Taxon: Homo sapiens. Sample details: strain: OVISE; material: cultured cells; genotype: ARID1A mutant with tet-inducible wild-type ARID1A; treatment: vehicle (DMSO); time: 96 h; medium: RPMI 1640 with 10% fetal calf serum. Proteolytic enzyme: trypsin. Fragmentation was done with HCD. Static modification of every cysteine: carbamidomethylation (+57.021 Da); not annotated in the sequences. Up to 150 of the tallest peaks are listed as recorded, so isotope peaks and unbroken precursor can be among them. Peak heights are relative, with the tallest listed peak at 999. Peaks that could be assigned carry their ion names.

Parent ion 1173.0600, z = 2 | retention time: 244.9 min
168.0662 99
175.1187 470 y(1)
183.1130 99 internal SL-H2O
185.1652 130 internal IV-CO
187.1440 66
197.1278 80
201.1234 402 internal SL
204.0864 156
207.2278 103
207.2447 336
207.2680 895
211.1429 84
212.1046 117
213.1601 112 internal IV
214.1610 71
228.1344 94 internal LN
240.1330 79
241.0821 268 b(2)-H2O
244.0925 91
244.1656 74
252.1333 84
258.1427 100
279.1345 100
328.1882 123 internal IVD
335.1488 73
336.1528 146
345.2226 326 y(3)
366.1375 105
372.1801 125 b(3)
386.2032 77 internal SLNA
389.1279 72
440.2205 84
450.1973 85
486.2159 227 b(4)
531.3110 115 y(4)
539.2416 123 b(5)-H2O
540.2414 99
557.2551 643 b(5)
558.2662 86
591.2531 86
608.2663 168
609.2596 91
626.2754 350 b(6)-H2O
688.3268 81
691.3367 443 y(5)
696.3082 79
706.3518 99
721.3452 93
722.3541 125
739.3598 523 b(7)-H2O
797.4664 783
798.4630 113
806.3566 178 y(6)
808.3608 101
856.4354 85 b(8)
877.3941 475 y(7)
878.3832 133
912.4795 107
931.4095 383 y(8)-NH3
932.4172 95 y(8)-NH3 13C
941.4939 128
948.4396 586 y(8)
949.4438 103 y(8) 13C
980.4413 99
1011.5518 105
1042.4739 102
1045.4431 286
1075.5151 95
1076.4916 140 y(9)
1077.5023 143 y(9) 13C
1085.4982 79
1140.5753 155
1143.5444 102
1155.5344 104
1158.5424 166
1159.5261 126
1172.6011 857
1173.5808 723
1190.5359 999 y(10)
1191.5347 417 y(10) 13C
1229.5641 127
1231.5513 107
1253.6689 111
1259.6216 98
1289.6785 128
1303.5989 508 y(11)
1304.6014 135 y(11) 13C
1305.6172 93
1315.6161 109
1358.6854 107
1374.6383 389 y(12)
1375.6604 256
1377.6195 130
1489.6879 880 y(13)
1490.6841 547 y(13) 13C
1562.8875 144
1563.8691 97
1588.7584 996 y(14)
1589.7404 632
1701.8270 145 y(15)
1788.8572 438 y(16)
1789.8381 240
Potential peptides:
* (+42.01)-ESLNASIVDAINQAADCWGIR, probability 99%
Modified residues: acetylation on the N-terminus
Calculated mass: 2344.1118 Da
Cleavages seen: 17 of 20
Protein match: Stomatin-like protein 2, mitochondrial (STOML2, Q9UJZ1)
Location: 151-171
Taxon: Homo sapiens
Precursor neutral mass: 2344.105 Da
Order not shown by the fragments: E1-L3, G19-I20